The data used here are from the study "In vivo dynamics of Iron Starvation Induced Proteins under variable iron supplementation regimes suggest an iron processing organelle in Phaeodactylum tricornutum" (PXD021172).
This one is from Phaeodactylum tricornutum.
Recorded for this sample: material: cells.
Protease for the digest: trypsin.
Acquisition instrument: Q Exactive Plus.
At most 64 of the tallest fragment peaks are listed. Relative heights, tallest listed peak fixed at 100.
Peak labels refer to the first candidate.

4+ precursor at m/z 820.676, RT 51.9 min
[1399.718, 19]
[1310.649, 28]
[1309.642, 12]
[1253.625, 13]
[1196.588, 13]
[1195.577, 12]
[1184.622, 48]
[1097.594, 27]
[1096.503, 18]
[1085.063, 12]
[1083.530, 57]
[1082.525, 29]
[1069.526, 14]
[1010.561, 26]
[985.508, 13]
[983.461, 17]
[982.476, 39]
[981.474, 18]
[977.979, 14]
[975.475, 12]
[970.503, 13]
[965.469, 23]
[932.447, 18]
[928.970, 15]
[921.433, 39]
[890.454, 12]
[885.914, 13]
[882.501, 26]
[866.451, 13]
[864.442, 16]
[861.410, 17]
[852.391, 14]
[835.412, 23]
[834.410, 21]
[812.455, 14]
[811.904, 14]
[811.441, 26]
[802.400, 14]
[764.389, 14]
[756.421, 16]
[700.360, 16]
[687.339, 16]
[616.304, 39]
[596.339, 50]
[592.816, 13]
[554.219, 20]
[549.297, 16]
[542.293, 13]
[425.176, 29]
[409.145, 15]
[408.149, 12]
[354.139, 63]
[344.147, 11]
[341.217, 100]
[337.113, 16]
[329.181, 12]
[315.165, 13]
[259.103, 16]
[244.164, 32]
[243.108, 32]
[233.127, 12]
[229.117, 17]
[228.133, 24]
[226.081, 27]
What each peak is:
244.16	y2 +PK
341.22	y3 +P
596.34	y6 +PSA
882.50	y9 +ASK
1010.56	y11 +GA
1097.59	y12 +S
549.30	y12(2+)
1184.62	y13 +S
592.82	y13(2+)
1399.72	y15 +SQ
700.36	y15(2+)
764.39	y16(2+) +Q
864.44	y18(2+) +SL
928.97	y19(2+) +E
985.51	y20(2+) +I
1085.06	y22(2+) +AQ
970.50	y29(3+)
243.11	b2 +QN
983.46	b9
1310.65	b12 +KAQ
226.08	b2-17
354.14	b3-17
425.18	b4-17
554.22	b5-17
852.39	b8-18
965.47	b9-18
811.90	b15-17(2+)
1083.53	b20-17(2+)
229.12	int ID
329.18	int SLQ
Assignment: QNQAEIDALKAQIESLQSQSSGAASKPSAPPK [99%]
Elemental formula: C138H231N41O51; Monoisotopic mass: 3278.6743 Da; Backbone bonds with an ion: 16 of 31; Order taken from the database: Q1-N2, A4-L9, A11-Q12, S15-L16, S18-Q19, G22-A23, A24-K26, P27-A29, P31-K32